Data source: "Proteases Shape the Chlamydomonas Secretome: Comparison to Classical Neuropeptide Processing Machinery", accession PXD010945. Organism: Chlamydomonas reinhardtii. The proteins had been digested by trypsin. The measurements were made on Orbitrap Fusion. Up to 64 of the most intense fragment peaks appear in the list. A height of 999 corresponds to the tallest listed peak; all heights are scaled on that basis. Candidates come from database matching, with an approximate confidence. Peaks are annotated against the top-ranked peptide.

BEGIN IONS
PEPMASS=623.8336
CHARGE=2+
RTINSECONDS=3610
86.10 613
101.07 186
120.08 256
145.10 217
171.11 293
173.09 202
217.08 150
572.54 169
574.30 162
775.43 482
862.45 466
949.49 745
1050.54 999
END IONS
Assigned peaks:
* 775.43 = y7
* 862.45 = y8
* 949.49 = y9
* 1050.54 = y10
* 574.30 = y11++
* 86.10 = immonium L/I
Interpretation: VPTSSSSVDVLR
Conf.: strong, 90%
Molecular formula: C52H91N15O20
Matched intensity: 70%
Species: Chlamydomonas reinhardtii
Measured neutral mass: 1245.653 Da